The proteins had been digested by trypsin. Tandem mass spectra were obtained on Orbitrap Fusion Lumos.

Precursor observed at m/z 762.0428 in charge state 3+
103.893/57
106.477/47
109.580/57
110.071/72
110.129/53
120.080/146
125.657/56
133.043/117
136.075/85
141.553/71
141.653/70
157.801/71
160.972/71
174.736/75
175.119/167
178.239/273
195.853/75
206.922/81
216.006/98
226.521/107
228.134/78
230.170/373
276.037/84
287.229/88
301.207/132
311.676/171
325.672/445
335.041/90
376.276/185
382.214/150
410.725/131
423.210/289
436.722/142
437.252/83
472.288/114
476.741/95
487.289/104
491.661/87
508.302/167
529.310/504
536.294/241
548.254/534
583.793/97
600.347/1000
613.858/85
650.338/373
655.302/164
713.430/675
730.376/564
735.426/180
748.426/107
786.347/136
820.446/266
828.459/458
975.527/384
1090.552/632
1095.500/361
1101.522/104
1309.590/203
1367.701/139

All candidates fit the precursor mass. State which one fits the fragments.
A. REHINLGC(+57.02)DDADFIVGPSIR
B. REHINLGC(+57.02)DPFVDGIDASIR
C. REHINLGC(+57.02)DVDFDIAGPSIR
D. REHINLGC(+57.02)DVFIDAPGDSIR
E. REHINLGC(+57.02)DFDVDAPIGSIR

Select C (REHINLGC(+57.02)DVDFDIAGPSIR).

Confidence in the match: 99%
Fragment annotation:
* 175.119 = y1
* 472.288 = y4
* 529.310 = y5
* 600.347 = y6
* 713.430 = y7
* 828.459 = y8
* 975.527 = y9
* 1090.552 = y10
* 423.210 = b3
* 536.294 = b4
* 650.338 = b5
* 325.672 = b5++
* 382.214 = b6++
* 820.446 = b7
* 410.725 = b7++
* 1095.500 = b9
* 548.254 = b9++
* 1309.590 = b11
* 655.302 = b11++
* 786.347 = b13++
* 228.134 = y4-NH3++
* 508.302 = a4
* 110.071 = imm(H)
* 120.080 = imm(F)
* 133.043 = imm(C(cam))